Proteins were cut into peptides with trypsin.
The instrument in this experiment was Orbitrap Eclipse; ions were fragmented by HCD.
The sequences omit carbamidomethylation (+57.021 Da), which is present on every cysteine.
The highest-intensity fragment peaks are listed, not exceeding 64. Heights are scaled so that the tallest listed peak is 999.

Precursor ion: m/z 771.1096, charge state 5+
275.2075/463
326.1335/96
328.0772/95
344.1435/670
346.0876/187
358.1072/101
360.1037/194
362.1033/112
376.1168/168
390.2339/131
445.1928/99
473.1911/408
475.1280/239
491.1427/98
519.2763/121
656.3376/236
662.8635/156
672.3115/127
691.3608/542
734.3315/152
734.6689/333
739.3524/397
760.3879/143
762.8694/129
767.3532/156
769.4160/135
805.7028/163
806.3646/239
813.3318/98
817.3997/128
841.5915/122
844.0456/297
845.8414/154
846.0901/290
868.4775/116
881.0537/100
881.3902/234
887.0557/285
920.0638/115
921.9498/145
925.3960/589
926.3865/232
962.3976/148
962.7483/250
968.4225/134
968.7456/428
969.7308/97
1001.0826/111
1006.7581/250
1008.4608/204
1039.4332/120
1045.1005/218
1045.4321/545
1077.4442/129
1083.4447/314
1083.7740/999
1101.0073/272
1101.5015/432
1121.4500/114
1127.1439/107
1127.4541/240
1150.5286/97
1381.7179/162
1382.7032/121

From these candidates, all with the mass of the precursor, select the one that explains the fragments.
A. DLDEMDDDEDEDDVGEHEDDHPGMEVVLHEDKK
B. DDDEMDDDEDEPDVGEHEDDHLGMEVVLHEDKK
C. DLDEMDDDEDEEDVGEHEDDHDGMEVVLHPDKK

A

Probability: 0.99
Identified fragments:
m/z 1083.7740: y28+++ isotope
m/z 344.1435: b3
m/z 925.3960: y24+++
m/z 1045.4321: y27+++ isotope
m/z 691.3608: y12++
m/z 275.2075: y2
m/z 1101.5015: y19++ isotope
m/z 473.1911: b4
m/z 734.6689: y19+++ isotope
m/z 1083.4447: y28+++
m/z 844.0456: y22+++
m/z 887.0557: y23+++
m/z 1101.0073: y19++
m/z 1006.7581: y26+++
m/z 475.1280: int(DDDE)
m/z 656.3376: y5
m/z 1045.1005: y27+++
m/z 360.1037: int(DDE)
m/z 346.0876: int(DDD)
m/z 376.1168: int(DEM)
m/z 805.7028: y21+++
m/z 1381.7179: y12
m/z 767.3532: y20+++
m/z 734.3315: y19+++
m/z 769.4160: y6
m/z 968.4225: y25+++
m/z 390.2339: y3
m/z 817.3997: y14++
m/z 672.3115: y17+++
m/z 519.2763: y4
m/z 868.4775: y7
m/z 362.1033: int(MDD)
m/z 358.1072: int(DEM-H2O)
m/z 445.1928: a4
m/z 491.1427: int(DEMD)
m/z 1150.5286: y20++
m/z 326.1335: b3-H2O